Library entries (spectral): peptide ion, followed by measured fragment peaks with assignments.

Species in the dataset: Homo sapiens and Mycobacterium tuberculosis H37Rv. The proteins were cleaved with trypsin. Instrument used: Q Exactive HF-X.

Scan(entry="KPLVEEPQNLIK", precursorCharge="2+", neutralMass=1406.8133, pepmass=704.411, msms=[
    (101.07,187,"Q immonium"),
    (102.06,99,"E immonium"),
    (103.06,55),
    (110.07,114),
    (120.08,1000),
    (129.10,397,"y1-H2O"),
    (130.09,168,"y1-NH3"),
    (136.08,614),
    (143.12,81),
    (147.11,280,"y1"),
    (159.09,73),
    (169.13,59),
    (171.11,97),
    (175.12,113),
    (182.08,77),
    (183.15,222),
    (197.13,92),
    (199.11,65),
    (201.12,238),
    (211.14,182),
    (226.15,70,"b2"),
    (227.10,97),
    (229.12,79),
    (242.15,85),
    (244.16,55),
    (246.18,98),
    (249.12,234),
    (260.20,71,"y2"),
    (270.11,56),
    (277.12,146),
    (288.12,64),
    (295.17,55),
    (310.21,64),
    (321.23,58,"b3-H2O"),
    (340.16,54),
    (405.18,100),
    (416.29,77),
    (438.31,57,"b4"),
    (515.35,74),
    (518.28,63,"b9 2+"),
    (575.32,59),
    (586.39,112),
    (647.39,67),
    (674.39,97),
    (680.34,66),
    (695.41,70,"p-H2O 2+"),
    (696.40,92,"b6"),
    (712.44,162,"y6"),
    (733.46,61),
    (760.47,149),
    (889.51,188),
    (906.47,72),
    (970.52,108,"y8"),
    (1002.60,181),
    (1007.52,131),
    (1035.55,76,"b9"),
    (1069.59,125,"y9"),
    (1075.55,77),
    (1113.63,88),
    (1130.66,115),
    (1148.63,60,"b10"),
    (1182.67,82,"y10"),
    (1197.66,64),
    (1279.73,95,"y11")
])
Posterior probability: 99%

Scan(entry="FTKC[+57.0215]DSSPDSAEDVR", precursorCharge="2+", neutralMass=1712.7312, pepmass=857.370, msms=[
    (101.07,135),
    (110.07,114),
    (120.08,43,"F immonium"),
    (129.10,1000),
    (143.12,233),
    (147.11,70),
    (171.11,108),
    (175.12,149,"y1"),
    (176.11,60),
    (180.10,43),
    (202.08,105),
    (221.13,146,"a2"),
    (226.15,45),
    (230.11,51),
    (230.15,125,"internal TK"),
    (244.16,254),
    (249.12,68,"b2"),
    (274.19,818,"y2"),
    (283.14,52),
    (289.13,51,"internal KC[+57.0215]"),
    (301.15,150),
    (303.43,83),
    (359.21,46,"b3-H2O"),
    (372.19,72,"y3-NH3"),
    (404.16,46,"internal KC[+57.0215]D"),
    (537.25,130,"b4"),
    (604.34,87),
    (652.28,79,"b5"),
    (671.83,50),
    (676.33,268,"y6"),
    (722.66,43),
    (733.32,407,"y13 2+"),
    (733.38,53),
    (740.31,53),
    (783.84,68,"y14 2+"),
    (784.34,87,"y14 2+ 13C"),
    (789.35,64),
    (794.69,45),
    (795.02,62),
    (826.34,86,"b7"),
    (839.46,60),
    (847.50,225),
    (849.38,42),
    (869.48,225),
    (888.41,481,"y8"),
    (975.44,153,"y9"),
    (1021.46,49),
    (1062.47,320,"y10"),
    (1070.45,93),
    (1071.99,80),
    (1115.59,57),
    (1127.51,49),
    (1177.50,301,"y11"),
    (1192.03,43),
    (1278.65,76),
    (1337.53,463,"y12"),
    (1342.65,78),
    (1349.68,71),
    (1413.68,115),
    (1430.79,46),
    (1440.56,72,"b13"),
    (1441.56,81,"b13 13C"),
    (1465.62,81,"y13"),
    (1725.85,44)
])
Posterior probability: 99%

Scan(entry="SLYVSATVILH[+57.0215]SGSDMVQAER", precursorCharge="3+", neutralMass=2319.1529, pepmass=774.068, msms=[
    (101.07,76,"Q immonium"),
    (102.06,95,"E immonium"),
    (104.05,66,"M immonium"),
    (110.07,231,"H immonium"),
    (115.09,64),
    (120.08,705),
    (129.10,322),
    (130.07,68),
    (130.09,146),
    (136.08,655,"Y immonium"),
    (143.08,38),
    (143.12,42),
    (147.11,198),
    (157.10,123),
    (157.13,41),
    (159.09,239),
    (159.11,45),
    (167.09,55),
    (173.13,290,"a2"),
    (175.12,198,"y1"),
    (185.09,40),
    (185.17,58),
    (187.11,47),
    (187.15,36),
    (200.10,53),
    (201.12,213,"b2"),
    (205.10,83),
    (215.14,37),
    (226.16,45),
    (231.11,56),
    (233.10,41),
    (235.15,121),
    (244.17,202),
    (249.12,46),
    (255.15,49),
    (258.15,37,"internal VSA"),
    (263.14,39),
    (272.17,1000),
    (284.13,97),
    (319.17,43),
    (341.18,58),
    (359.20,44,"internal VSAT"),
    (364.19,122,"b3"),
    (575.28,85),
    (609.33,36),
    (637.29,87,"y11 2+"),
    (688.37,50),
    (693.83,41,"y12 2+"),
    (724.36,36),
    (733.37,46,"y6"),
    (750.37,44,"y13 2+"),
    (809.46,94),
    (850.43,43,"y15 2+"),
    (885.95,36,"y16 2+"),
    (903.38,41),
    (929.47,144,"y17 2+"),
    (979.00,59,"y18 2+"),
    (992.45,75,"y9"),
    (1050.45,45),
    (1060.54,37,"y19 2+"),
    (1079.48,163,"y10"),
    (1273.57,139,"y11"),
    (1386.66,83,"y12"),
    (1626.68,45)
])
Posterior probability: 90%